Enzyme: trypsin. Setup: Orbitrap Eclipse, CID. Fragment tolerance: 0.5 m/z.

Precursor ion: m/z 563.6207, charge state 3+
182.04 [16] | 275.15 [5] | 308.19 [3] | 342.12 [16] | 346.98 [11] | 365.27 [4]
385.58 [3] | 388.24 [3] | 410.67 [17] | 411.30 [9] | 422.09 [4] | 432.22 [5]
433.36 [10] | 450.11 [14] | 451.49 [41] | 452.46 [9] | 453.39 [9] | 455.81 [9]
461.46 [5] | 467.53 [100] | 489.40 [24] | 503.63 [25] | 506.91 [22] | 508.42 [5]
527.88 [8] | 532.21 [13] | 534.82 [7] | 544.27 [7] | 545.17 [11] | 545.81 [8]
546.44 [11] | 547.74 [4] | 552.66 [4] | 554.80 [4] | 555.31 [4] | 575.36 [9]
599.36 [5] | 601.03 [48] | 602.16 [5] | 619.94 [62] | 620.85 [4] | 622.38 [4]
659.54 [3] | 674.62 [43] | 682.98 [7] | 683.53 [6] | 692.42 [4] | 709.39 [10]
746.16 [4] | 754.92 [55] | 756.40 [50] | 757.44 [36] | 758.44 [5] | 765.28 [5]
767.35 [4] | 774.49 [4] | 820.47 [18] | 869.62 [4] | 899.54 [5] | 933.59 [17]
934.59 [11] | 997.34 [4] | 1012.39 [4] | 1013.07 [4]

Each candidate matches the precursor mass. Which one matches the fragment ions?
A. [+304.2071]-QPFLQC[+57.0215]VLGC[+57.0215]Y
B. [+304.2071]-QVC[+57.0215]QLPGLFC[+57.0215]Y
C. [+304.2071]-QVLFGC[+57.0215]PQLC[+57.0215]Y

Option B, [+304.2071]-QVC[+57.0215]QLPGLFC[+57.0215]Y. The b and y ion matches total 5 for A, 13 for B and 4 for C.

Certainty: 99%
Marked peaks:
182.04  y1+ +Y
342.12  y2+ +C[+57.0215]
489.40  y3+ +F
756.40  y6+ +PGL
433.36  b1+ +[+304.2071]-Q
692.42  b3+ +VC[+57.0215]
346.98  b3++
820.47  b4+ +Q
933.59  b5+ +L
467.53  b5++
601.03  b8++ +PGL
674.62  b9++ +F
506.91  b6-H2O++
934.59  b5+ isotope